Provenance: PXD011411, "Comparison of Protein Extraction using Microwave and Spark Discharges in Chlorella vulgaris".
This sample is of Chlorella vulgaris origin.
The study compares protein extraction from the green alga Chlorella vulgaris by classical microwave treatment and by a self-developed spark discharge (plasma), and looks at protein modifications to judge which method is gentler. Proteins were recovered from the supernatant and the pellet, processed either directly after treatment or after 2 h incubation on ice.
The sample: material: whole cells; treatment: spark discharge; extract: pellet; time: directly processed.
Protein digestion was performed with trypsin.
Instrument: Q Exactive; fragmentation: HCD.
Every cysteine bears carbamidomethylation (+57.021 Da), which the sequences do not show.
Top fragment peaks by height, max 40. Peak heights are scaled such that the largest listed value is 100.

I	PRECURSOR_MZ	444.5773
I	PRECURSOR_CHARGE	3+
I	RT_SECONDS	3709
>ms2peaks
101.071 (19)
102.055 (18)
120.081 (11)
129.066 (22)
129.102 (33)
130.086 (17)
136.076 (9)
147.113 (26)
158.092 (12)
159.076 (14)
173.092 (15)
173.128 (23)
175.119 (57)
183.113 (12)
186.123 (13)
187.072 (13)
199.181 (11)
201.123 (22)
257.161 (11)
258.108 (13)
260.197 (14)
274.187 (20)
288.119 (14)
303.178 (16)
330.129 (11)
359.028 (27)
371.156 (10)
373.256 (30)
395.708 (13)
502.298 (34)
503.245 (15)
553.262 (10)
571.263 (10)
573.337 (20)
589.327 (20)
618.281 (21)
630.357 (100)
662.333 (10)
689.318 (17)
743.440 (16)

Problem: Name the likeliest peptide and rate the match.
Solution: VTADTTLGAEVVR
Match probability: 99%

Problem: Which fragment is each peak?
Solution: 101.071 [internal GA-CO]; 102.055 [imm(E)]; 129.066 [internal GA]; 158.092 [y1-NH3]; 159.076 [internal AD-CO]; 173.092 [internal TA]; 173.128 [a2]; 175.119 [y1]; 183.113 [b2-H2O]; 187.072 [internal AD]; 201.123 [b2]; 257.161 [y2-NH3]; 258.108 [internal GAE]; 274.187 [y2]; 288.119 [internal TAD]; 373.256 [y3]; 502.298 [y4]; 573.337 [y5]; 630.357 [y6]; 743.440 [y7]

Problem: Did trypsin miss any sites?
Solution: Missed cleavages: none.